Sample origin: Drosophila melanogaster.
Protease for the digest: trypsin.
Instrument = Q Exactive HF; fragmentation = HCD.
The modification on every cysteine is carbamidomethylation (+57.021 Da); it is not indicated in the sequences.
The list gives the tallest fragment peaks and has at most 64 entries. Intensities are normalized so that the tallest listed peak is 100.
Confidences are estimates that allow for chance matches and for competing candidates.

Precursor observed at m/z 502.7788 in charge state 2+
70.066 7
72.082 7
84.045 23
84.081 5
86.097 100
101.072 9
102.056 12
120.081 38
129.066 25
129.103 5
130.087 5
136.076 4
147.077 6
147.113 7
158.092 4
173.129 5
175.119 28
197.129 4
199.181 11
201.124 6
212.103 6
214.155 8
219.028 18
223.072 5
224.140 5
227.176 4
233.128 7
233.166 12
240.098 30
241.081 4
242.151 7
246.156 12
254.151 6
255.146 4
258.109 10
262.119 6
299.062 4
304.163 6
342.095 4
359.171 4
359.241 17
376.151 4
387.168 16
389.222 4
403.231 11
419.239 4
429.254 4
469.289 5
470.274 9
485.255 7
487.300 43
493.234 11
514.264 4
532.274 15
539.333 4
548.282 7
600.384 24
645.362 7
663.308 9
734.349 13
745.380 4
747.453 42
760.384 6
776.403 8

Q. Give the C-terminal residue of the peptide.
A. R = arginine.

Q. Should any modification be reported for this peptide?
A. No, there is none to report.

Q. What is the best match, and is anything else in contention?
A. EQFIQLAR, high, 99%

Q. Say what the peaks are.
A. 84.045 -> immonium E-H2O; 86.097 -> immonium L/I; 101.072 -> immonium Q; 102.056 -> a1; 120.081 -> immonium F; 158.092 -> y1-NH3; 175.119 -> y1; 214.155 -> internal IQ-CO; 240.098 -> b2-H2O; 241.081 -> b2-NH3; 242.151 -> internal IQ; 246.156 -> y2; 258.109 -> b2; 359.241 -> y3; 387.168 -> b3-H2O; 389.222 -> internal QFI; 469.289 -> y4-H2O; 470.274 -> y4-NH3; 487.300 -> y4; 600.384 -> y5; 747.453 -> y6

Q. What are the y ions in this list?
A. y1, y2, y3, y4, y5 and y6.